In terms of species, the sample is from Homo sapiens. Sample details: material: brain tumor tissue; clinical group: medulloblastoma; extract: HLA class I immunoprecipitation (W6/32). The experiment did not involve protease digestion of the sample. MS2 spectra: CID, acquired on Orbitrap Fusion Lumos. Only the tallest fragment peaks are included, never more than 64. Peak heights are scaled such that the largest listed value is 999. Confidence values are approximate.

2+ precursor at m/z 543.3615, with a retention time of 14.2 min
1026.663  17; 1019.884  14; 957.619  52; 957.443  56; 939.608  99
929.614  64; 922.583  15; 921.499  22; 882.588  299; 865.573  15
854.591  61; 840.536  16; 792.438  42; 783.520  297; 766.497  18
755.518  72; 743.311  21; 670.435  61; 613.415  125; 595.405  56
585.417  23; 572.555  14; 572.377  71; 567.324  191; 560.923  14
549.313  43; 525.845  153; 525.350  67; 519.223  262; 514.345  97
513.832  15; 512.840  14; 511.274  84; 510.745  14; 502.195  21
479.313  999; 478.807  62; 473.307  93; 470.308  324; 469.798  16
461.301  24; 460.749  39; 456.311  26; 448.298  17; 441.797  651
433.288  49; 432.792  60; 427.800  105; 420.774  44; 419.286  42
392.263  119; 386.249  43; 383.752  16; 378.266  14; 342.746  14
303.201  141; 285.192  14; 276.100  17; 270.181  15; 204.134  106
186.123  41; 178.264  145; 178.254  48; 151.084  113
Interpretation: RTKKVGIVGK (prob. 0.99)
Calculated monoisotopic mass: 1084.7081 Da | Precursor mass error: +0.4 ppm | Bond coverage: 8 of 9 | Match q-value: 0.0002 | Protein: Large ribosomal subunit protein eL43 (RPL37A, P61513) | Position in protein: 4-13 | Taxon: Homo sapiens | Precursor neutral mass: 1084.708 Da
Assigned peaks:
ion	m/z
y(2)	204.134
y(3)	303.201
y(5)	473.307
y(6)	572.377
y(9)	929.614
b(3)	386.249
b(4)	514.345
b(5)	613.415
b(6)	670.435
b(7)	783.520
b(7)++	392.263
b(8)	882.588
b(8)++	441.797
b(9)	939.608
b(9)++	470.308
y(2)-H2O	186.123
y(3)-H2O	285.192
b(5)-H2O	595.405
b(7)-NH3	766.497
b(7)-NH3++	383.752
b(8)-H2O++	432.792
b(8)-NH3++	433.288
b(9)-NH3	922.583
b(9)-H2O++	461.301
a(5)	585.417
a(8)	854.591
internal-VGI	270.181